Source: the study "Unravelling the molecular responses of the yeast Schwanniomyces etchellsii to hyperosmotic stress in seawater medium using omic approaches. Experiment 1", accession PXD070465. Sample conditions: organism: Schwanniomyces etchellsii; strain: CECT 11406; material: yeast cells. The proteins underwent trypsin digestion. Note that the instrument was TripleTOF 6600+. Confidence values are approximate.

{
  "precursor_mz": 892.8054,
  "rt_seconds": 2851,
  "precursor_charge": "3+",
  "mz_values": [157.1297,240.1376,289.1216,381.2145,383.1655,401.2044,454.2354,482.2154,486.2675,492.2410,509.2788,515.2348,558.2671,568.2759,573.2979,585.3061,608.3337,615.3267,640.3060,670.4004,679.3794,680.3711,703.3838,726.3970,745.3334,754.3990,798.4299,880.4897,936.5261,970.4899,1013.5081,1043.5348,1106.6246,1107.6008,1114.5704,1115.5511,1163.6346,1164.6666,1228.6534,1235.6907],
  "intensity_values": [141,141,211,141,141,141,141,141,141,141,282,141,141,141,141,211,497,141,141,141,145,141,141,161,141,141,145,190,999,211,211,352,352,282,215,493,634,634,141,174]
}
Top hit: TADLTAGQWVAISGAAGGLGSLAVQYAK (90%)
PTMs: none
Chemical formula: C119H190N32O38
Error: +0.9 ppm
Explained intensity: 43%
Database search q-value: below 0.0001
Precursor neutral mass: 2675.394 Da
Residues whose order the peaks leave open: T1-L4, T5-A6, G7-V10, I12-A16, G18-L19, G20-L22, Y26-K28
Interpreted peaks: 936.5261 is y9, 1163.6346 is y12, 608.3337 is y5, 1043.5348 is b10, 1106.6246 is y11, 509.2788 is y4, 1114.5704 is b11, 679.3794 is y6, 381.2145 is y3, 401.2044 is b4, 492.2410 is y4-17, 573.2979 is b6